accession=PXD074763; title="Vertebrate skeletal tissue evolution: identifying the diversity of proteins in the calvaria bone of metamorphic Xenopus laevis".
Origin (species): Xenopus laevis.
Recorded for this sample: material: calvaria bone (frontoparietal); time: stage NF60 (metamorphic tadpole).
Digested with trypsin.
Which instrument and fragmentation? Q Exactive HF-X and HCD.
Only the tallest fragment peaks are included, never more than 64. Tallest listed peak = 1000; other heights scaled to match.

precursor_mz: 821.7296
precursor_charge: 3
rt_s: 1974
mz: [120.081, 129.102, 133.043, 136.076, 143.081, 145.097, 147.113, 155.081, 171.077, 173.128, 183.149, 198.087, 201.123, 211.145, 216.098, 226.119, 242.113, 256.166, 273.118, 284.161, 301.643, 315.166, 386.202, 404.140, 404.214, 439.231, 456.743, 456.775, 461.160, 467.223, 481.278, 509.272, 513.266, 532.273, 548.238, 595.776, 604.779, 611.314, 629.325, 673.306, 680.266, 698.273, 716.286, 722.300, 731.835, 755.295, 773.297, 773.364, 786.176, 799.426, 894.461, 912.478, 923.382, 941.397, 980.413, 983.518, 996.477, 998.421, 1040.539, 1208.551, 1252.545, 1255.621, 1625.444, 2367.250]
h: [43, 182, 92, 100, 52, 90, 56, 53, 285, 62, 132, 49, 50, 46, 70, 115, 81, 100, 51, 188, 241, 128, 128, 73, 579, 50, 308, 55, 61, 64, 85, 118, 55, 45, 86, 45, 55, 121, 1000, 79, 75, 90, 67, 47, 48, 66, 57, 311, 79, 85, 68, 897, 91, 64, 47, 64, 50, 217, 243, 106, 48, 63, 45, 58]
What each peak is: y1-H2O (129.102) | P[Oxidation]G-CO internal (143.081) | y1 (147.113) | GP internal (155.081) | P[Oxidation]G internal (171.077) | PI-CO internal (183.149) | GSA-H2O internal (198.087) | y2-NH3 (201.123) | PI internal (211.145) | GSA internal (216.098) | GPA internal (226.119) | GAP[Oxidation] internal (242.113) | GSAG internal (273.118) | P[Oxidation]GL internal (284.161) | y7++ (315.166) | b5 (404.140) | y10++ (456.743) | b6 (461.160) | y7 (629.325) | b9-H2O (698.273) | b9 (716.286) | b10-H2O (755.295) | b10 (773.297) | y9 (799.426) | y10 (912.478) | b12-H2O (923.382) | b12 (941.397) | b13-H2O (980.413) | y11 (983.518) | b13 (998.421) | y12 (1040.539) | b15 (1208.551) | y15 (1255.621)
Best candidate: GSDGSGGPTGPAGPIGSAGAP[Oxidation]GLP[Oxidation]GAP[Oxidation]GAK, probability 0.40; or anything else, probability 0.60
Precursor neutral mass: 2462.167 Da